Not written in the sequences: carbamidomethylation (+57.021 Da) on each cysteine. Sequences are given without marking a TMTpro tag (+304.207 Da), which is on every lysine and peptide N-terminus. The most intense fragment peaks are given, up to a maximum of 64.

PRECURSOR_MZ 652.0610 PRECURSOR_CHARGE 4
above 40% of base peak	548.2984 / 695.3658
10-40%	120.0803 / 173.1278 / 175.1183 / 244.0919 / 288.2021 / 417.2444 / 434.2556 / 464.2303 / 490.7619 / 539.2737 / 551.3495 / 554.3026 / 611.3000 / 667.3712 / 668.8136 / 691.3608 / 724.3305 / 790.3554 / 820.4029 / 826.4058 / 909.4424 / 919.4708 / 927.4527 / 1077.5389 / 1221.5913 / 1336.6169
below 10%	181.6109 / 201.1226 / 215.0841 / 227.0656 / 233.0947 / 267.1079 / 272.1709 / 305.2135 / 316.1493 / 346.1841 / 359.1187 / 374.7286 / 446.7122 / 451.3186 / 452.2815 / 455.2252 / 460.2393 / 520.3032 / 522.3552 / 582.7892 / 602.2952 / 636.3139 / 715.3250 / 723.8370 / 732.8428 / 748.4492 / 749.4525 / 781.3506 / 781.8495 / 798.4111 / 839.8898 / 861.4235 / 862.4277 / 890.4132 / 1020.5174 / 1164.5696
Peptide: ENFMTVDQDGSGTVEHHELR - near certain
PTMs: only the fixed ones
Molecular formula: C103[13C]7H170N30[15N]2O39S
Calculated monoisotopic mass: 2604.2199 Da
Backbone bonds with an ion: 19 of 19
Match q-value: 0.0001
Organism: Homo sapiens
Observed mass: 2604.215 Da
Matched peaks: 175.1183 = y(1) +R, 288.2021 = y(2) +L, 417.2444 = y(3) +E, 554.3026 = y(4) +H, 691.3608 = y(5) +H, 346.1841 = y(5)++, 820.4029 = y(6) +E, 919.4708 = y(7) +V, 460.2393 = y(7)++, 1020.5174 = y(8) +T, 1077.5389 = y(9) +G, 539.2737 = y(9)++, 1164.5696 = y(10) +S, 582.7892 = y(10)++, 1221.5913 = y(11) +G, 611.3000 = y(11)++, 1336.6169 = y(12) +D, 668.8136 = y(12)++, 732.8428 = y(13)++ +Q, 790.3554 = y(14)++ +D, 839.8898 = y(15)++ +V, 890.4132 = y(16)++ +T, 434.2556 = b(1) +E, 548.2984 = b(2) +N, 695.3658 = b(3) +F, 826.4058 = b(4) +M, 927.4527 = b(5) +T, 602.2952 = y(11)-H2O++, 723.8370 = y(13)-H2O++, 724.3305 = y(13)-NH3++, 781.3506 = y(14)-H2O++, 781.8495 = y(14)-NH3++, 909.4424 = b(5)-H2O, 520.3032 = a(2), 667.3712 = a(3), 798.4111 = a(4), 173.1278 = internal TV-CO, 201.1226 = internal TV, 215.0841 = internal MT-H2O, 233.0947 = internal MT, 244.0919 = internal DQ, 267.1079 = internal EH, 316.1493 = internal TVD, 359.1187 = internal DQD, 120.0803 = imm(F), 305.2135 = intact tag

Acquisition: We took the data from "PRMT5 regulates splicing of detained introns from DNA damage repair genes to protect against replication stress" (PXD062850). The analysed material came from Homo sapiens. Sample details: material: Merkel cell carcinoma cells. Protein cleavage by trypsin. Instrument: Orbitrap Eclipse (fragmentation by HCD).